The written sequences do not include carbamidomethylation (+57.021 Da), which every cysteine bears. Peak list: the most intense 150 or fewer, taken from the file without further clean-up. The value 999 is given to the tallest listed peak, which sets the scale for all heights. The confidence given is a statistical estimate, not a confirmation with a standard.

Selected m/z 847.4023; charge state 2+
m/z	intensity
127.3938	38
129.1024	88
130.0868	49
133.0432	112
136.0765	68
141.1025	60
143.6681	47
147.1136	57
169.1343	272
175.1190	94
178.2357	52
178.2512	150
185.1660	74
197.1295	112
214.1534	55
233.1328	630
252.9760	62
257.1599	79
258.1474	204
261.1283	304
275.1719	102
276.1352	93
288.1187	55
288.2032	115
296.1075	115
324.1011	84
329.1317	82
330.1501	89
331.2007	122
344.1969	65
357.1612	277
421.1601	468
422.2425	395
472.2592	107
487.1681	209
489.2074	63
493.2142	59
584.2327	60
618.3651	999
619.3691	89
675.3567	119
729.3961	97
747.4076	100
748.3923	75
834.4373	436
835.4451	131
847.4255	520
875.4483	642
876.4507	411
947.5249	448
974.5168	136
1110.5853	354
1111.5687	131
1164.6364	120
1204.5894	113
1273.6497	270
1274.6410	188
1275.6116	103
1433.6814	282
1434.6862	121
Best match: M[+15.9949]LCYYLSEPVFQK (confident)
Modifications: oxidation on M1 | Matched intensity: 63% | Backbone bonds with an ion: 10 of 12 | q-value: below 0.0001 | Protein: Puromycin-sensitive aminopeptidase (pam-1, Q4TT88) | Organism: Caenorhabditis elegans | Residues whose order the peaks leave open: M1-L2, P9-V10
Peaks accounted for: y1-H2O 129.1024; y1-NH3 130.0868; immonium C(cam) 133.0432; immonium Y 136.0765; y1 147.1136; b2-CH4SO 197.1295; a2 233.1328; y2-H2O 257.1599; y2-NH3 258.1474; b2 261.1283; y2 275.1719; FQ internal 276.1352; CY-CO internal 296.1075; CY internal 324.1011; PVF internal 344.1969; b3-CH4SO 357.1612; b3 421.1601; y3 422.2425; PVFQ internal 472.2592; CYY internal 487.1681; y5 618.3651; y5 isotope 619.3691; y6-H2O 729.3961; y6 747.4076; y7 834.4373; y7 isotope 835.4451; y8 947.5249; y9 1110.5853; y10 1273.6497; y11 1433.6814; y11 isotope 1434.6862

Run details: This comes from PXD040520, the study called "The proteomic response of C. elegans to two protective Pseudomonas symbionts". This one is from Caenorhabditis elegans. Proteolysis: trypsin. Measured on Orbitrap Fusion Lumos (HCD).